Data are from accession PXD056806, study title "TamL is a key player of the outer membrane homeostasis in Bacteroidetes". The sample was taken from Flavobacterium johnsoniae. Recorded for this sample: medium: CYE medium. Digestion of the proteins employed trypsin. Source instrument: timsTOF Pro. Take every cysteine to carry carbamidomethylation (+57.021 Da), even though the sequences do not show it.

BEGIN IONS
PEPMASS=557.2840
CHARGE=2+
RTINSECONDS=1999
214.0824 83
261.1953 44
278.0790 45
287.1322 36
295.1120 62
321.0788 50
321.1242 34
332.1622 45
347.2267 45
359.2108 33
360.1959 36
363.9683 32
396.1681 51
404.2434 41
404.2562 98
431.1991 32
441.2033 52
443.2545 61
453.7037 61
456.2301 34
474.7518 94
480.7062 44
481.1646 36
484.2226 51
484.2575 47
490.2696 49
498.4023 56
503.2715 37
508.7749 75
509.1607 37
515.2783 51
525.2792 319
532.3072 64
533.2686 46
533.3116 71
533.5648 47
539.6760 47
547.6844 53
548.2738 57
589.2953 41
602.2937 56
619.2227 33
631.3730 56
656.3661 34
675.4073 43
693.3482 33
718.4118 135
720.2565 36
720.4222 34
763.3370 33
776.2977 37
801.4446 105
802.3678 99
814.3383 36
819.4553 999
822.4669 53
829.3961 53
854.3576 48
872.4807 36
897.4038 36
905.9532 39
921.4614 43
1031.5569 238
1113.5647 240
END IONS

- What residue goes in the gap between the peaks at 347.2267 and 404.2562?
  The gap comes to 57.0295. The residue that fits is glycine (G), residue mass 57.0215.

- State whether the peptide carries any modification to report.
  Affirmative: oxidation on M2.

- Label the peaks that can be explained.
  y3 at 347.2267 | y4 at 404.2562 | y5 at 532.3072 | y6 at 631.3730 | y7 at 718.4118 | y8 at 819.4553 | b2 at 295.1120 | b8 at 854.3576 | y5-NH3 at 515.2783 | y8-H2O at 801.4446 | y9-H2O++ at 474.7518 | b3-CH4SO at 332.1622 | prec-H2O++ at 548.2738 | prec at 1113.5647

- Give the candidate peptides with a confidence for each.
  FM[+15.9949]TSVQGSIK 99%

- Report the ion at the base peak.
  That's y8 at m/z 819.4553, in other words the last 8 residues (TSVQGSIK), charge 1+.

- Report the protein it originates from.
  Outer membrane transport energization protein ExbB (SAMN05444388_11113, A0A1M5T6X2), residues 101 to 110.

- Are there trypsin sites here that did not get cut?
  Zero.